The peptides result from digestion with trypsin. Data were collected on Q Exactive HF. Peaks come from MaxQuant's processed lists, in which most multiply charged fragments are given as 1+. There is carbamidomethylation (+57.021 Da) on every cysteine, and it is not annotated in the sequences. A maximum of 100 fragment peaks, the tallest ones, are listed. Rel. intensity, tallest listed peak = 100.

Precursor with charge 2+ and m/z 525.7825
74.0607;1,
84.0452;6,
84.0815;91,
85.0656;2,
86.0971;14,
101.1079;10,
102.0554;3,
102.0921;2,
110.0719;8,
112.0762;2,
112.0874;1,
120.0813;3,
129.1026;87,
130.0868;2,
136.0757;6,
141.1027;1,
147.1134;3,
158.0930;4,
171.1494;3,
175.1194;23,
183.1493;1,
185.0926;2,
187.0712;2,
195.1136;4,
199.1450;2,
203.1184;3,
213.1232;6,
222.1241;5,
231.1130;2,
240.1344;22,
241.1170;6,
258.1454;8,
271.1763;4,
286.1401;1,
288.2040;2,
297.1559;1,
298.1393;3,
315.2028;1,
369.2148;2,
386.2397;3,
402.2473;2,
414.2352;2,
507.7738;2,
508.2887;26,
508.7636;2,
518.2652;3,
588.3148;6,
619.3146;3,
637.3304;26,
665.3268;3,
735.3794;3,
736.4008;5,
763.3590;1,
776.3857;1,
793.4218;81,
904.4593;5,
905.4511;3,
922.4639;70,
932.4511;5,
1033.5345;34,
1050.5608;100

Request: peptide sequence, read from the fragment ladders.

Precursor (2+) at m/z 525.7825: neutral mass 1049.550 Da.

Series: y; read from: C-terminus; start: water plus a proton (19.018):
y1 175.1194: +156.1016 = R
y2 288.2040: +113.0846 = L/I
y4 508.2887: +220.0847 = a gap, perhaps G + Y
y5 637.3304: +129.0417 = E
y6 736.4008: +99.0704 = V
y7 793.4218: +57.0210 = G
y8 922.4639: +129.0421 = E
From the final y ion to the full peptide (MH+): 128.09 = K

The b-ion series, read from the N-terminus, with a start of 1.007 (one proton):
b2 258.1454: +257.1381 = a gap, perhaps E + K, or R + T
b(n) 414.2352: +156.0898 = a gap, perhaps R, or G + V
b(n) 763.3590: +349.1238 = a gap, perhaps W + Y
From the final b ion to the whole peptide (MH+ minus water): 269.19 = a gap, perhaps L/I + R

The steps fix KEGVE[220.0847 Da]LR, where a mass stands for residues that they leave open. Read L as L or I.

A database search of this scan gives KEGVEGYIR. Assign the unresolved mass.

- GY: calculated 220.085, observed 220.0847
Total: 1049.551 Da calculated, 1049.550 Da from the precursor.

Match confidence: confident, 99%
Marked peaks:
84.0452  E-H2O immonium
84.0815  K-NH3 immonium
86.0971  L/I immonium
101.1079  a1
102.0554  E immonium
112.0874  R-NH3 immonium
136.0757  Y immonium
158.0930  y1-NH3
175.1194  y1
187.0712  int(EG)
240.1344  b2-H2O
241.1170  b2-NH3
258.1454  b2
271.1763  y2-NH3
286.1401  int(EGV)
288.2040  y2
297.1559  b3-H2O
298.1393  b3-NH3
386.2397  a4
414.2352  b4
508.2887  y4
619.3146  y5-H2O
637.3304  y5
736.4008  y6
763.3590  b7
793.4218  y7
904.4593  y8-H2O
922.4639  y8
1050.5608  precursor